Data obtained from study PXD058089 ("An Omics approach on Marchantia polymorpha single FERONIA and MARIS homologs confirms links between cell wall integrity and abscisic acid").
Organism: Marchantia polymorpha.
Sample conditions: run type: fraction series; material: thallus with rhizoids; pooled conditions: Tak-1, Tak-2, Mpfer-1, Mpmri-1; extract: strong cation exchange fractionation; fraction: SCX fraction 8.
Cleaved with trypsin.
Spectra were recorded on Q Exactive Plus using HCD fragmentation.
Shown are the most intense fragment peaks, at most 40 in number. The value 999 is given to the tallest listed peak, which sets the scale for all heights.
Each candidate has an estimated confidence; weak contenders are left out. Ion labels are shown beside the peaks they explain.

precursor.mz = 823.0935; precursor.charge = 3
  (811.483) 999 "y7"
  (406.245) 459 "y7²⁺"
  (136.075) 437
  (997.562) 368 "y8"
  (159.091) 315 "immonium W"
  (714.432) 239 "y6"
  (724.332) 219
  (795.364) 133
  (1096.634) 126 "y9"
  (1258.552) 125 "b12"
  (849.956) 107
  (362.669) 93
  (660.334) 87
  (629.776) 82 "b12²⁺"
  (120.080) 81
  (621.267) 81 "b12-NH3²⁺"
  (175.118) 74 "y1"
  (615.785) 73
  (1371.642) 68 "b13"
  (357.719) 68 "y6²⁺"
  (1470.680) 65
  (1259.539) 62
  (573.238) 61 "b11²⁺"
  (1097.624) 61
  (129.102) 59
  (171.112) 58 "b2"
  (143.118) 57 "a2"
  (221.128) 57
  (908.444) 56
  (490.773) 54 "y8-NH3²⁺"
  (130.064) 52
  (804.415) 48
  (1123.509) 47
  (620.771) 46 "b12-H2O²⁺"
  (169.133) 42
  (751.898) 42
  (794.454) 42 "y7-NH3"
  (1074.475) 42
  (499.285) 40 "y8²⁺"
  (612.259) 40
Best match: GLGDDNDNKDTLIVWPPMVVIR - probable, 90%
Mods: none; Elemental formula: C109H175N29O34S; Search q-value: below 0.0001; Observed mass: 2466.259 Da; Stretches of unproven order: G1-L2, G3-T11, P17-I21